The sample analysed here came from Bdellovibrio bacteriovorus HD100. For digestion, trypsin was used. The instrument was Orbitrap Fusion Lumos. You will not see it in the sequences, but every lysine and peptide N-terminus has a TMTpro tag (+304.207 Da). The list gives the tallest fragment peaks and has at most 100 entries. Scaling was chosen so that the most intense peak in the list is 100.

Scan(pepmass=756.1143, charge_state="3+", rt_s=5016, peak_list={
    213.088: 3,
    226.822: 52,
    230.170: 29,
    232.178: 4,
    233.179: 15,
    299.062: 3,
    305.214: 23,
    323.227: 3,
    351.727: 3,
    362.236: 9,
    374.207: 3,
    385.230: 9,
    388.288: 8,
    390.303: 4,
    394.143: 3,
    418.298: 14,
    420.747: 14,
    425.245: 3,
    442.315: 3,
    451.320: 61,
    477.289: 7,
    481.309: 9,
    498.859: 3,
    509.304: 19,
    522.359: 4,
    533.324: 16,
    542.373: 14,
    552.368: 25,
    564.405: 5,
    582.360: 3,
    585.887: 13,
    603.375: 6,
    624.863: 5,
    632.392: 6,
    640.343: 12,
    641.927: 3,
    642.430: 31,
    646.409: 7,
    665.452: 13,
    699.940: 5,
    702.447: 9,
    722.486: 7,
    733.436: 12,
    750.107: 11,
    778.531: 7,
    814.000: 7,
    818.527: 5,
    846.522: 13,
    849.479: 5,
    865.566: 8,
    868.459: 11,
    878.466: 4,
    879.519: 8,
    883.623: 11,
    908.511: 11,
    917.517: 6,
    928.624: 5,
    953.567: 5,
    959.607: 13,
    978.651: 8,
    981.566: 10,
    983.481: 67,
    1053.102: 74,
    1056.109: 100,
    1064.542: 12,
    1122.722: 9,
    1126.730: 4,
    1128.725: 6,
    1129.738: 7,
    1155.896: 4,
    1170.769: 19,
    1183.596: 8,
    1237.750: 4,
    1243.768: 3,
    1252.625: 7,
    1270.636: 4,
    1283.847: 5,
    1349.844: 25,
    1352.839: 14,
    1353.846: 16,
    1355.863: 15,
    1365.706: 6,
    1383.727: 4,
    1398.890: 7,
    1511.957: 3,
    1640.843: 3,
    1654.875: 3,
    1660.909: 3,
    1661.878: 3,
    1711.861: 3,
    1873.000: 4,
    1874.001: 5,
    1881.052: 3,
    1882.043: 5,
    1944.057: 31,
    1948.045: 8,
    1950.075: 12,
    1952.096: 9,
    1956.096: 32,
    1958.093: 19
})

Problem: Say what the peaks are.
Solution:
451.32,y1
883.62,y2
442.32,y2²⁺
498.86,y3²⁺
542.37,y4²⁺
1170.77,y5
585.89,y5²⁺
1283.85,y6
642.43,y6²⁺
1398.89,y7
699.94,y7²⁺
1511.96,y8
814.00,y9²⁺
879.52,y10²⁺
362.24,b1
509.30,b2
640.34,b3
868.46,b5
983.48,b6
1183.60,b8
1270.64,b9
1383.73,b10
908.51,b11²⁺
1252.63,b9-H2O
1365.71,b10-H2O
481.31,a2
750.11,parent-H2O³⁺
394.14,int. FMD
305.21,intact tag

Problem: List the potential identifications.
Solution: GFMDLDISSLKK, secure

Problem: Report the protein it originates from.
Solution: Amine oxidase, flavin-containing (Bd2540, Q6MK71), residues 331 to 342.

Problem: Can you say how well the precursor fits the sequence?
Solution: The calculated value is m/z 756.1148, and the resulting error is -0.6 ppm.

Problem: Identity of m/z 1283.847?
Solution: m/z 1283.847 is labelled y6, which refers to the last 6 residues (ISSLKK), charge 1+.

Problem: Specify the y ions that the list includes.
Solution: y1, y2, y3, y4, y5, y6, y7, y8, y9 and y10.